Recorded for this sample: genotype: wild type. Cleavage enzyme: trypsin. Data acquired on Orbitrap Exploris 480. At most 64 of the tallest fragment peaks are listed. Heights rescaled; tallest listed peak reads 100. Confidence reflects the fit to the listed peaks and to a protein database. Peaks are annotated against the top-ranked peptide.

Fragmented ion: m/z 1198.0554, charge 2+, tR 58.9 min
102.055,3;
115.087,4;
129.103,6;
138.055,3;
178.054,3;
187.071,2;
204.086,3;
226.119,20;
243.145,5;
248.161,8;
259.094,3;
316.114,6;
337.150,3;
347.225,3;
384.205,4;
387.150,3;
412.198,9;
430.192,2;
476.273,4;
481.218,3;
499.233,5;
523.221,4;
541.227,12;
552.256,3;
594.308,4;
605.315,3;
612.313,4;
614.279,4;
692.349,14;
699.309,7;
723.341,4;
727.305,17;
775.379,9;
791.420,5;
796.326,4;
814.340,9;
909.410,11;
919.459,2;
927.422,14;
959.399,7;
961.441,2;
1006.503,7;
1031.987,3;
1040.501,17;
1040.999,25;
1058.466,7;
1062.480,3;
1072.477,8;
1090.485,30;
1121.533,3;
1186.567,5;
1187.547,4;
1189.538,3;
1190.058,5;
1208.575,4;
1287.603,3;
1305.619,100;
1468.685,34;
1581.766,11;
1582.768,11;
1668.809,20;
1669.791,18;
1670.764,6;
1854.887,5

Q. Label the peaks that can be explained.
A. 248.161 [y2 +KT]; 347.225 [y3 +V]; 476.273 [y4 +E]; 605.315 [y5 +E]; 692.349 [y6 +S]; 791.420 [y7 +V]; 1006.503 [y9 +SQ]; 1121.533 [y10 +D]; 1208.575 [y11 +S]; 1305.619 [y12 +P]; 1468.685 [y13 +Y]; 1581.766 [y14 +L]; 1668.809 [y15 +S]; 1854.887 [y16 +W]; 1040.501 [y18^2+ +PQ]; 187.071 [b2 +AD]; 316.114 [b3 +E]; 541.227 [b5 +PQ]; 727.305 [b6 +W]; 814.340 [b7 +S]; 927.422 [b8 +L]; 1090.485 [b9 +Y]; 1187.547 [b10 +P]; 102.055 [y1-18]; 1287.603 [y12-18]; 1031.987 [y18-17^2+]; 523.221 [b5-18]; 796.326 [b7-18]; 909.410 [b8-18]; 1072.477 [b9-18]; 699.309 [a6]; 1189.538 [p-17^2+]; 226.119 [internal PQ]; 259.094 [internal EE]; 387.150 [internal PSDS]; 412.198 [internal PQW]; 430.192 [internal DSQV]; 499.233 [internal PQWS]; 612.313 [internal PQWSL]; 614.279 [internal PSDSQV]; 775.379 [internal PQWSLY]; 1040.999 [y18^2+ iso1]; 1582.768 [y14 iso1]

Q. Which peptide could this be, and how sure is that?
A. ADEPQWSLYPSDSQVSEEVKT
How sure: secure, 99%

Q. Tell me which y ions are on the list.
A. y2, y3, y4, y5, y6, y7, y9, y10, y11, y12, y13, y14, y15, y16 and y18.

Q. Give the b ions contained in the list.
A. b2, b3, b5, b6, b7, b8, b9 and b10.

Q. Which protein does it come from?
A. Secretogranin-1 (CHGB, P05060), residues 134 to 154.

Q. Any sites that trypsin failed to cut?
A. Missed after K20; count 1.